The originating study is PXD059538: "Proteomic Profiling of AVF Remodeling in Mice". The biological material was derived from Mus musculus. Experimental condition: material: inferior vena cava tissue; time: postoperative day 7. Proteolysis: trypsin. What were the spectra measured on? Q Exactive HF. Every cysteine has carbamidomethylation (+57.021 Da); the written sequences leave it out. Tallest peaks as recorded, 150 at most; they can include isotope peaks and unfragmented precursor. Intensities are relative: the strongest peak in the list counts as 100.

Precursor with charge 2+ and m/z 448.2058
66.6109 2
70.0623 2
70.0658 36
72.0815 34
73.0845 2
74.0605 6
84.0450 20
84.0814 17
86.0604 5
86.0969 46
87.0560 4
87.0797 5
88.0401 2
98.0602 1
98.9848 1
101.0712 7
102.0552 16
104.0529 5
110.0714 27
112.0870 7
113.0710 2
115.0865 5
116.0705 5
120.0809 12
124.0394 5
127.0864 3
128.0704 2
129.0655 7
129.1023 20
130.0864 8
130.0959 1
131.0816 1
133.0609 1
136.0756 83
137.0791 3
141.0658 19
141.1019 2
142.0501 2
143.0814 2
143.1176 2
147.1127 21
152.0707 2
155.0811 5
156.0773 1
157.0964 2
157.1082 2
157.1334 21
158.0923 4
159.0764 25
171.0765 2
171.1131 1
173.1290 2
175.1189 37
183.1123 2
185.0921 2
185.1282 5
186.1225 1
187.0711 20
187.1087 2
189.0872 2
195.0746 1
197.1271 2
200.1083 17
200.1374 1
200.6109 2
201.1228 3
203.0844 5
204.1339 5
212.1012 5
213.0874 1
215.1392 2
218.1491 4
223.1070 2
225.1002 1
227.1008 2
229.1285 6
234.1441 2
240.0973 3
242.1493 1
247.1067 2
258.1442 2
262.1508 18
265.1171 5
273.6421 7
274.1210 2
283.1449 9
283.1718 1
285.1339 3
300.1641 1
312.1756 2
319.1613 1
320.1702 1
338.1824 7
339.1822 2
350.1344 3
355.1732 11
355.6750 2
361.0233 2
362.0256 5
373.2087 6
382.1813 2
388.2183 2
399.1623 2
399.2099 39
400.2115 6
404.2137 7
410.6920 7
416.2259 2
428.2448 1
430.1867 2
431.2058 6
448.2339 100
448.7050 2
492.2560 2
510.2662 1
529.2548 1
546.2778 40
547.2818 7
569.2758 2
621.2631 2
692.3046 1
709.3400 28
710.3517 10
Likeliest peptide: GEYFHSR
P(correct): 0.99
Monoisotopic mass: 894.3984 Da
Explained intensity: 42%
Backbone bonds with an ion: 5 of 6
From protein: Flavin-containing monooxygenase 1 (Fmo1, P50285)
Species: Mus musculus
Matched peaks:
  136.0756 imm. Y
  546.2778 y4
  399.2099 y3
  175.1189 y1
  709.3400 y5
  110.0714 imm. H
  159.0764 a2
  84.0450 imm. E-H2O
  187.0711 b2
  262.1508 y2
  102.0552 imm. E
  120.0809 imm. F
  355.1732 y5++
  547.2818 y4 M+1
  273.6421 y4++
  112.0870 imm. R-NH3
  410.6920 y6-H2O++
  400.2115 y3 M+1
  158.0923 y1-NH3
  137.0791 imm. Y M+1
  350.1344 b3
  285.1339 int FH
  355.6750 y5++ M+1
  157.1082 y1-H2O
  382.1813 y3-NH3
  529.2548 y4-NH3
  225.1002 int HS